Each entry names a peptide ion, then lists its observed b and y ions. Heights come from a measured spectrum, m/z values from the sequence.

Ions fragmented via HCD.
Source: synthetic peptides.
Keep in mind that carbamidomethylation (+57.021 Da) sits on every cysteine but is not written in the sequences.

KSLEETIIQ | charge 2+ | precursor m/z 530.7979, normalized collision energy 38
147.076:100 y(1)
216.134:2 b(2)
260.160:22 y(2)
329.218:5 b(3)
458.261:5 b(4)
587.304:9 b(5)
688.351:20 b(6)
801.435:22 b(7)
914.519:2 b(8)

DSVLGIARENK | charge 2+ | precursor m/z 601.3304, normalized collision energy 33
147.113:27 y(1)
203.066:18 b(2)
261.156:7 y(2)
302.135:35 b(3)
365.714:1 y(6)²⁺
390.198:1 y(3)
394.225:9 y(7)²⁺
415.219:4 b(4)
450.767:34 y(8)²⁺
472.240:5 b(5)
500.301:15 y(9)²⁺
543.817:10 y(10)²⁺
546.299:5 y(4)
585.324:2 b(6)
617.337:30 y(5)
730.421:14 y(6)
787.442:100 y(7)
900.526:51 y(8)
941.505:4 b(9)
1055.548:4 b(10)

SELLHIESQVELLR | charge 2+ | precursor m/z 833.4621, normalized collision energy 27
175.119:13 y(1)
217.082:16 b(2)
288.203:4 y(2)
330.166:44 b(3)
401.287:8 y(3)
443.250:8 b(4)
530.330:6 y(4)
580.309:49 b(5)
612.341:100 y(10)²⁺
629.398:5 y(5)
633.322:2 b(11)²⁺
668.883:26 y(11)²⁺
693.393:37 b(6)
725.425:28 y(12)²⁺
757.457:5 y(6)
789.946:2 y(13)²⁺
822.436:15 b(7)
844.489:27 y(7)
909.468:4 b(8)
973.531:81 y(8)
1037.526:3 b(9)
1086.615:72 y(9)
1136.595:5 b(10)
1223.674:52 y(10)
1265.637:6 b(11)
1336.758:7 y(11)
1378.721:3 b(12)
1491.805:3 b(13)